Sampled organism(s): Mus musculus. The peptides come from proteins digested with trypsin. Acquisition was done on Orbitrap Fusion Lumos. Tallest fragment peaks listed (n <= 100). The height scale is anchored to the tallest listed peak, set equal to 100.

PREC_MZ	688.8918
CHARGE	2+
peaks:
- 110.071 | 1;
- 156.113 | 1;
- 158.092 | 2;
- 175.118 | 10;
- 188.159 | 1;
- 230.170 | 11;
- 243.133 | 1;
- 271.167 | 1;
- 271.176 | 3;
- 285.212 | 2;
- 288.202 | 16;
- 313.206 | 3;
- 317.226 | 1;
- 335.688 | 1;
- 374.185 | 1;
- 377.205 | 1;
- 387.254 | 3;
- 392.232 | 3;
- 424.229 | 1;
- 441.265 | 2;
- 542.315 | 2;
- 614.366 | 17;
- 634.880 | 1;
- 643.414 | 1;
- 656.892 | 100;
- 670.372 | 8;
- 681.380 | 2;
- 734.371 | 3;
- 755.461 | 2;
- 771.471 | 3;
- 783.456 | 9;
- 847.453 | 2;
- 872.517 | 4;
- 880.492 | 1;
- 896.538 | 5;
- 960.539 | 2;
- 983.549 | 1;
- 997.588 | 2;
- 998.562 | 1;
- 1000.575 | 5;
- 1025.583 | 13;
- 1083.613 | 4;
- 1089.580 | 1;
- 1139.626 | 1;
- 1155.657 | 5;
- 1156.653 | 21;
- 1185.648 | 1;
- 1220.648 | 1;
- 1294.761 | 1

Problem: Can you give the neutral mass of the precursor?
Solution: Using (m/z − 1.00728) × 2, the mass is 1375.769 Da.

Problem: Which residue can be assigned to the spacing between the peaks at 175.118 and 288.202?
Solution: The peaks are 113.084 apart, matching leucine or isoleucine (L/I) with residue mass 113.084.

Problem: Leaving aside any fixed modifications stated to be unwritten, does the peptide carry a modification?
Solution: Yes. To report: a TMT 6/10/11-plex tag on the N-terminus and oxidation on M1.

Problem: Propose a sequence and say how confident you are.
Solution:
  (+229.16)-M(+15.99)QTQLLELR, 99%

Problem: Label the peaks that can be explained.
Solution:
| m/z | ion |
|---|---|
| 158.09 | y1-NH3 |
| 175.12 | y1 |
| 230.17 | intact tag |
| 271.18 | y2-NH3 |
| 288.20 | y2 |
| 313.21 | y5-H2O 2+ |
| 377.21 | b1 |
| 441.27 | b2-CH4SO |
| 542.32 | b3-CH4SO |
| 643.41 | y5 |
| 656.89 | p-CH4SO 2+ |
| 670.37 | b4-CH4SO |
| 734.37 | b4 |
| 771.47 | y6 |
| 783.46 | b5-CH4SO |
| 847.45 | b5 |
| 872.52 | y7 |
| 896.54 | b6-CH4SO |
| 960.54 | b6 |
| 983.55 | y8-NH3 |
| 1000.58 | y8 |
| 1025.58 | b7-CH4SO |
| 1089.58 | b7 |
| 1185.65 | b8-NH3 |

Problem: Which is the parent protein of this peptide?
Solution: GRIP1-associated protein 1 (Gripap1, Q8VD04), residues 13 to 21.

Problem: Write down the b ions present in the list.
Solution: b1, b4, b5, b6 and b7.